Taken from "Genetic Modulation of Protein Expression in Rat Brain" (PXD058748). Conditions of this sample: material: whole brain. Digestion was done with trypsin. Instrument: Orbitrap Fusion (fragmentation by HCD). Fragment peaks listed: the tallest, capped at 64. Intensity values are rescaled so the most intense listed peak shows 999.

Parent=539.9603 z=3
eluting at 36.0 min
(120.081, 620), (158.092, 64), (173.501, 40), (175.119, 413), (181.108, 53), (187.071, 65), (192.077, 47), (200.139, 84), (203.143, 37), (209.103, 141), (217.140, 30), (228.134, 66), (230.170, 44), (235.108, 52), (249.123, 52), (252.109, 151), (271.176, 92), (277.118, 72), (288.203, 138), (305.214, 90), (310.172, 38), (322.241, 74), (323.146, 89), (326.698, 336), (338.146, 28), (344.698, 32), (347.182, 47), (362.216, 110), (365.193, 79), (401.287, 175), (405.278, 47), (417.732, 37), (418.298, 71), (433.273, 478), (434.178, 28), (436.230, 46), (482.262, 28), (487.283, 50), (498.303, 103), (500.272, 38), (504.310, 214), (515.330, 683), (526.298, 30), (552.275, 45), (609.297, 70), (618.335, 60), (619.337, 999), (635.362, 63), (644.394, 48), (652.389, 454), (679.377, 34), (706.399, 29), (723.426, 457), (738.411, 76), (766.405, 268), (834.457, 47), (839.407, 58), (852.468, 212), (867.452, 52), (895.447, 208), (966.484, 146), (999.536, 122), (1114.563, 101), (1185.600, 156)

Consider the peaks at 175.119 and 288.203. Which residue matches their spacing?
Gap: 113.084 | Match: leucine or isoleucine (L/I) | Residue mass: 113.084

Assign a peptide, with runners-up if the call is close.
[TMTpro]-QADFEAHNILR
Confidence: confident, 99%
Other candidates: none

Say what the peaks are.
120.081 = Imm-F; 158.092 = y1-17; 175.119 = y1; 181.108 = AH-28 internal; 187.071 = AD internal; 200.139 = NI-28 internal; 209.103 = AH internal; 228.134 = NI internal; 249.123 = FE-28 internal; 252.109 = HN internal; 271.176 = y2-17; 277.118 = FE internal; 288.203 = y2; 305.214 = intact tag; 323.146 = AHN internal; 326.698 = y5(2+); 338.146 = EAH internal; 362.216 = y6(2+); 365.193 = HNI internal; 401.287 = y3; 405.278 = a1; 417.732 = y7-18(2+); 433.273 = b1; 436.230 = AHNI internal; 487.283 = b2-17; 498.303 = y4-17; 500.272 = y8(2+); 504.310 = b2; 515.330 = y4; 552.275 = b7(2+); 609.297 = b8(2+); 619.337 = b3; 635.362 = y5-17; 652.389 = y5; 706.399 = y6-17; 723.426 = y6; 738.411 = a4; 766.405 = b4; 834.457 = y7-18; 852.468 = y7; 867.452 = a5; 895.447 = b5; 966.484 = b6; 999.536 = y8; 1114.563 = y9; 1185.600 = y10